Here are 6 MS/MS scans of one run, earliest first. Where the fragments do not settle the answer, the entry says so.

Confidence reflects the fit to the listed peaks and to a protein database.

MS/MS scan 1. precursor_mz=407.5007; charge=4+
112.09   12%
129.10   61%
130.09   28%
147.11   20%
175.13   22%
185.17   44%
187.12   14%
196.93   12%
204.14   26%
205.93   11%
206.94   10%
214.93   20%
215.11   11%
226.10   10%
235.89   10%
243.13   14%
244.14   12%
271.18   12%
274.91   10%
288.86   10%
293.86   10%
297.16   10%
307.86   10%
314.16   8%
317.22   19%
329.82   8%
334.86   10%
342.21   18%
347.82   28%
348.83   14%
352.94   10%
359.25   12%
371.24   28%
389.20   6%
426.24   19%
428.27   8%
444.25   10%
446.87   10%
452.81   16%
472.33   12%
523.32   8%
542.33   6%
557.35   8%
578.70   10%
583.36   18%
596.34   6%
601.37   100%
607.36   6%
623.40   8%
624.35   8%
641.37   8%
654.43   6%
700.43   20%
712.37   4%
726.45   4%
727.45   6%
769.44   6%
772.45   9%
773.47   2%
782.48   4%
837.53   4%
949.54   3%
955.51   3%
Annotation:
* 147.11 = y1+ +K
* 317.22 = y3+ +IG
* 772.45 = y7+
* 444.25 = b4+
* 428.27 = b8++
* 426.24 = b4-H2O+
* 596.34 = b6-H2O+
* 837.53 = b8-H2O+
Call: SDKLIGLKENVIIGK
Chance of being right: 90%
Other contenders: none close

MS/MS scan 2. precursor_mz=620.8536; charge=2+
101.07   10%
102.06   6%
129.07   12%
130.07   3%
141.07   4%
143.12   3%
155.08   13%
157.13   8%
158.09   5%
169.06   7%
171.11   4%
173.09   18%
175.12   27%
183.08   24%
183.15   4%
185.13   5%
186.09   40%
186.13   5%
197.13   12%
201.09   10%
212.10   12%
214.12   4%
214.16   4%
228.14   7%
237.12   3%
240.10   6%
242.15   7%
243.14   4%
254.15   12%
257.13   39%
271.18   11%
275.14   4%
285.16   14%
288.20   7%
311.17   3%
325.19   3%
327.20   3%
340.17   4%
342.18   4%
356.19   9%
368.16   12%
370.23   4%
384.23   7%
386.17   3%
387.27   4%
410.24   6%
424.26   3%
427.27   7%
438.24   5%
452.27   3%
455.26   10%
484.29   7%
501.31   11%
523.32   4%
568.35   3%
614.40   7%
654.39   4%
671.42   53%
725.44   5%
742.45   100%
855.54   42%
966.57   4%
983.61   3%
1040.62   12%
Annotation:
* 175.12 = y1+ +R
* 288.20 = y2+ +L
* 387.27 = y3+ +V
* 501.31 = y4+ +N
* 614.40 = y5+ +L
* 671.42 = y6+ +G
* 742.45 = y7+ +A
* 855.54 = y8+ +I
* 983.61 = y9+ +Q
* 1040.62 = y10+ +G
* 201.09 = b2+ +EA
* 386.17 = b4+ +GQ
* 158.09 = y1-NH3+
* 271.18 = y2-NH3+
* 484.29 = y4-NH3+
* 654.39 = y6-NH3+
* 725.44 = y7-NH3+
* 966.57 = y9-NH3+
* 183.08 = b2-H2O+
* 240.10 = b3-H2O+
* 368.16 = b4-H2O+
* 102.06 = a1+
* 173.09 = a2+
* 129.07 = internal AG
* 143.12 = internal GL-CO
* 157.13 = internal IA-CO
* 171.11 = internal GL
* 185.13 = internal IA
* 186.09 = internal GQ
* 186.13 = internal NV-CO
* 214.12 = internal NV
* 214.16 = internal QI-CO
* 228.14 = internal LN
* 242.15 = internal QI
* 257.13 = internal AGQ
* 285.16 = internal GLN
* 327.20 = internal LNV
* 356.19 = internal AGLN
* 384.23 = internal GLNV
* 101.07 = immonium Q
Call: EAGQIAGLNVLR
Chance of being right: 99%
Other contenders: none close

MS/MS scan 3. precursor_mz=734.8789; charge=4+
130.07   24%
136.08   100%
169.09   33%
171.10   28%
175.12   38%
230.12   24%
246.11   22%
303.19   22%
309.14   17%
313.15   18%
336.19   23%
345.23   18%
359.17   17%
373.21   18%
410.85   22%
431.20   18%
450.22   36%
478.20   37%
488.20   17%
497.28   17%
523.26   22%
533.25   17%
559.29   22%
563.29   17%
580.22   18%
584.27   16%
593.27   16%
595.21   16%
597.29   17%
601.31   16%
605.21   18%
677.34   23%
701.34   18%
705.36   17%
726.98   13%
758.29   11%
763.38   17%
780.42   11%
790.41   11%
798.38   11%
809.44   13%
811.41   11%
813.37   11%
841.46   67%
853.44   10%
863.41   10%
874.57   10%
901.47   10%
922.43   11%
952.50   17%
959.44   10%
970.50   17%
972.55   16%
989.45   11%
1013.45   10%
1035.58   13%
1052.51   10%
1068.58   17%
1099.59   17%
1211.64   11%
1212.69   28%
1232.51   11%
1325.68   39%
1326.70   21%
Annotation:
* 175.12 = y1+ +R
* 841.46 = y7+
* 970.50 = y8+ +E
* 1211.64 = y10+ +LQ
* 1325.68 = y11+ +N
* 601.31 = b6+
* 863.41 = b17++
* 952.50 = y8-H2O+
* 136.08 = immonium Y
Call: LTSGIEVSAYIPGEGHNLQEHSMVLVR
Chance of being right: 90%
Other contenders: none close

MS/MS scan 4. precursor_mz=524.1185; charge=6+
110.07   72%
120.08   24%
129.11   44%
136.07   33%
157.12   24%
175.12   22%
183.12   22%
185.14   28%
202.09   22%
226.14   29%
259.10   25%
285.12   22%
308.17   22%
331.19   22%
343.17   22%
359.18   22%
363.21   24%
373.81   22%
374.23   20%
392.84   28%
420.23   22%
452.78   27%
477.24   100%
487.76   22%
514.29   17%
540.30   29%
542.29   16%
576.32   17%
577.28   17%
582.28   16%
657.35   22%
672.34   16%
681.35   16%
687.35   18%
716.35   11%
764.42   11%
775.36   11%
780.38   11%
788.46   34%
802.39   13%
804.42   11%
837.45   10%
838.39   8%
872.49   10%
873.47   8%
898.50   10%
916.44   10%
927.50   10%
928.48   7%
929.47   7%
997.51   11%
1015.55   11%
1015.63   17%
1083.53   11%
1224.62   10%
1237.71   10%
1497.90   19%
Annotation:
* 175.12 = y1+ +R
* 363.21 = y3+ +ST
* 477.24 = y5+ +GG
* 576.32 = y6+ +V
* 788.46 = y8+ +VL
* 1015.55 = b9+
* 420.23 = b11+++ +KD
* 672.34 = b6-NH3+
* 898.50 = b8-H2O+
* 202.09 = internal GGS
* 110.07 = immonium H
Call: TKTPFNQVVKDAGVSVSEIDHVVLVGGSTR
Chance of being right: 60%
Other contenders: none close

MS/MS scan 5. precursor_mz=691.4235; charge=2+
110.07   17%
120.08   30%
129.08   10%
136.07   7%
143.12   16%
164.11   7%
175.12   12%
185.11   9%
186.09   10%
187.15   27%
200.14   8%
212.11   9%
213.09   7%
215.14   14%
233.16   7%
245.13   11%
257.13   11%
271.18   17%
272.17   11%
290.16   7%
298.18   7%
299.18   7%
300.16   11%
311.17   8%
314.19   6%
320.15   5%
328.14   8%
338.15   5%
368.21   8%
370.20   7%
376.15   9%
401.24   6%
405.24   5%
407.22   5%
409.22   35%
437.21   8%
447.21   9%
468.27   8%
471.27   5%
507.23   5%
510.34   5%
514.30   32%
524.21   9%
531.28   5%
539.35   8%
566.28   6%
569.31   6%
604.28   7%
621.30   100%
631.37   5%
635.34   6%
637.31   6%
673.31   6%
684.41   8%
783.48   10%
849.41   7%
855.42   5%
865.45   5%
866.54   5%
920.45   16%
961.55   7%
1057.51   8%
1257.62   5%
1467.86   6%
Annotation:
* 514.30 = y5+
* 684.41 = y7+ +GL
* 783.48 = y8+ +V
* 215.14 = b2+ +TL
* 468.27 = b5-H2O+
* 187.15 = a2+
Call: TLTLGIVGLPNVGK
Chance of being right: 90%
Other contenders: none close
Likely co-fragmented peptide: AGGIAAFIDAEHALDPDYAR, 3+, precursor 691.67. Ions: y5+ 621.30, y7+ 849.41, y8+ 920.45, y9+ 1057.51

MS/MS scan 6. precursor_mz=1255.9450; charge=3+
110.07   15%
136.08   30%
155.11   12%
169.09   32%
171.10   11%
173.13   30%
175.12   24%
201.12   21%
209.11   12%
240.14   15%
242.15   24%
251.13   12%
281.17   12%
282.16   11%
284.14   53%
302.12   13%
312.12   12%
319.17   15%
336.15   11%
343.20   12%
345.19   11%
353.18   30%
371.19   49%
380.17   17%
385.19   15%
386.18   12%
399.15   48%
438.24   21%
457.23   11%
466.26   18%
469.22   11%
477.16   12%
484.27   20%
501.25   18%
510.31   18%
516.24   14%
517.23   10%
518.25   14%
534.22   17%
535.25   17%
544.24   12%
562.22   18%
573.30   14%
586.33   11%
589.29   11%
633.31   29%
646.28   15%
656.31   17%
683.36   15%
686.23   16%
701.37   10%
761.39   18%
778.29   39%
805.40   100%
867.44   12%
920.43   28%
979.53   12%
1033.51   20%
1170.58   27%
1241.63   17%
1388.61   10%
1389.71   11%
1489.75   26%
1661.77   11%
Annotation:
* 175.12 = y1+ +R
* 805.40 = y7+
* 920.43 = y8+ +D
* 1033.51 = y9+ +L
* 1170.58 = y10+ +H
* 1241.63 = y11+ +A
* 1489.75 = y13+ +TF
* 201.12 = b2+ +SI
* 701.37 = b7+
* 371.19 = b4-H2O+
* 683.36 = b7-H2O+
* 173.13 = a2+
* 399.15 = internal PADD
* 110.07 = immonium H
* 136.08 = immonium Y
Call: SITSLQAVYVPADDYTDPAPATTFAHLDATTELDR
Chance of being right: 90%
Other contenders: none close

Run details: The sample was taken from Corynebacterium glutamicum ATCC 13032. Experimental condition: strain: ATCC 13032; genotype: wild type; material: cells; medium: glucose minimal medium; time: late exponential phase; treatment: regular iron; dose: 36 µM iron. Peptides were produced with trypsin as the protease. The spectra were recorded on TripleTOF 6600.